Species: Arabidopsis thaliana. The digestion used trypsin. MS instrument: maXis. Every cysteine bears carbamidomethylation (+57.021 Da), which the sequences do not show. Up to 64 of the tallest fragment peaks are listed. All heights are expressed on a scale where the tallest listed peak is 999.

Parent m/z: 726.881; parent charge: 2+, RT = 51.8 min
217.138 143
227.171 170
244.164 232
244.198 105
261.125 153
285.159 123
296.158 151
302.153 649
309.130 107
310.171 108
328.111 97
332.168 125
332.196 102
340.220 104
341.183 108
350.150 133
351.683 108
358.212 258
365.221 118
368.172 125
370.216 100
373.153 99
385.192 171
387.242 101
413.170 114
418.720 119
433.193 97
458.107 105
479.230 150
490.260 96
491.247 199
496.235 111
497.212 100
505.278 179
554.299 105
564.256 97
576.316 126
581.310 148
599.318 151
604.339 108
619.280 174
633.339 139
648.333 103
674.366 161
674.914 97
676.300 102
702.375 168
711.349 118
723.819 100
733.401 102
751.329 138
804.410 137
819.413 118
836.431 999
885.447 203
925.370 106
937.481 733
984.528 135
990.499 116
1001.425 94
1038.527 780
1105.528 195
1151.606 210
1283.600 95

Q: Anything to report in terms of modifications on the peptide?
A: None.

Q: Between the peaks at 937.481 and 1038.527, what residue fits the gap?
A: Observed difference: 101.046. Matching residue: threonine (T). Residue mass: 101.048.

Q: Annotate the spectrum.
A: {"y2": 244.164, "PY internal": 261.125, "b3": 302.153, "y3-NH3": 341.183, "y3": 358.212, "y7^2+": 418.720, "PYAF internal": 479.230, "y4": 505.278, "y5": 576.316, "b6-H2O": 599.318, "y7-NH3": 819.413, "y7": 836.431, "y8": 937.481, "y9": 1038.527, "y10": 1151.606}

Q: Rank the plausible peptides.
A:
#1 MGLLTTPYAFNPK | almost certain, 99%

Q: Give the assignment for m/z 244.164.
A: Peak at m/z 244.164, assigned y2: the last 2 residues (PK), charge 1+.